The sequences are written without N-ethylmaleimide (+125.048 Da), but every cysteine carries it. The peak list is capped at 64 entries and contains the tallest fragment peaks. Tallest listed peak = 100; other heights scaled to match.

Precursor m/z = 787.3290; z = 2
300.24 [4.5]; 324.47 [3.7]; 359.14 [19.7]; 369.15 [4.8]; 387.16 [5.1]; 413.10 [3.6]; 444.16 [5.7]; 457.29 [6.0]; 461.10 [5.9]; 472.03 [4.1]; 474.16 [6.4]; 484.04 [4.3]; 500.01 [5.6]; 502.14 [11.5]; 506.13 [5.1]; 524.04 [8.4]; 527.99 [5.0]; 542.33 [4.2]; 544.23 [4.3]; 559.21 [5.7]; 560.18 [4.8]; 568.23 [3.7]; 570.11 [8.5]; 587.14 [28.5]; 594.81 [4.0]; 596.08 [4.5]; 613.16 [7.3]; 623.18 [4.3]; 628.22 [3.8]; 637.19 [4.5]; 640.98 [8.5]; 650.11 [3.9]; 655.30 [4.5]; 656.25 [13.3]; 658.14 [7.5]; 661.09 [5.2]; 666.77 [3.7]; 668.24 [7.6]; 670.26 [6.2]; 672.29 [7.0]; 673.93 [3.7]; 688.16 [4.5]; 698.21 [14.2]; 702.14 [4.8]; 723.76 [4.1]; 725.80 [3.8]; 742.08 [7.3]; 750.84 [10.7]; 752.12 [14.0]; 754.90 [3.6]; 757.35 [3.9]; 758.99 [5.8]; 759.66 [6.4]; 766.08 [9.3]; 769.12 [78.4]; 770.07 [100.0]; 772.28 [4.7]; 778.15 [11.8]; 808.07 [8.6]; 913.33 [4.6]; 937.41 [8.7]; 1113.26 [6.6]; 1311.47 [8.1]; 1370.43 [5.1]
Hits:
- DM(+15.99)QDMEFTVQEGK (0.90)
PTMs: oxidation on M2 | Chemical formula: C64H100N16O26S2 | Theoretical neutral mass: 1572.6436 Da | Cleavages seen: 7 of 12 | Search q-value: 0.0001 | Residues the ladder does not order: D1-M2, Q3-D4, F7-T8, Q10-E11, G12-K13
What each peak is:
* 444.16 = y4-17
* 461.10 = y4
* 506.13 = b4
* 560.18 = y5
* 637.19 = b5
* 656.25 = y11^2+
* 766.08 = b6
* 778.15 = precursor-18^2+
* 937.41 = y8
* 1113.26 = b9
* 1311.47 = y11
* 1370.43 = b11

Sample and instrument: Protease for the digest: trypsin. Instrument: Orbitrap Fusion Lumos, CID. Fragment m/z values are accurate only to about 0.5.